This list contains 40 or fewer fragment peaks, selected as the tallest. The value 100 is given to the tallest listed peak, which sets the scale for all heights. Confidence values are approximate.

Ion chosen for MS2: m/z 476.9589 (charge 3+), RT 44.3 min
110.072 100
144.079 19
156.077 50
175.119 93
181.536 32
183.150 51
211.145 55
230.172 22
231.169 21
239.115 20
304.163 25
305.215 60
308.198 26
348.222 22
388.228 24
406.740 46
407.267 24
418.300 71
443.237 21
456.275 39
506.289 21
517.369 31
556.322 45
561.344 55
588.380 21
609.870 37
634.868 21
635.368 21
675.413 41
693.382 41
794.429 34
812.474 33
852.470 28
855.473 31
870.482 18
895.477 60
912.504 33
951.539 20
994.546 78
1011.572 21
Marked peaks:
- y1 +R, 175.119
- y2 +E, 304.163
- y7, 912.504
- y8 +V, 1011.572
- y8(2+), 506.289
- b1 +(+304.21)-I, 418.300
- b2 +V, 517.369
- y3-NH3, 443.237
- y4-NH3, 556.322
- y5-NH3, 693.382
- y6-NH3, 794.429
- y7-NH3, 895.477
- y8-NH3, 994.546
- int. TH, 239.115
- imm. H, 110.072
- whole tag, 305.215
Putative peptide: (+304.21)-IVTTHIRER (high)
Elemental formula: C56[13C]7H110N18[15N]2O17
Calculated monoisotopic mass: 1427.8533 Da
Explained intensity: 50%
Bond coverage: 4 of 8
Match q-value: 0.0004
Protein: Dynamin-1 (Dnm1, P39053)
Protein's organism: Mus musculus
Measured neutral mass: 1427.855 Da
Residues the ladder does not order: T3-R7

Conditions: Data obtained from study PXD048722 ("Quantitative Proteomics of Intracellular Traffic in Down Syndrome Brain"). Source organism: Mus musculus. Sample conditions: strain: Ts65Dn x B6C3F1 offspring; material: cerebral cortex synaptic fraction; extract: Triton-insoluble synaptic fraction. Digestion: trypsin. The spectra were recorded on Orbitrap Fusion.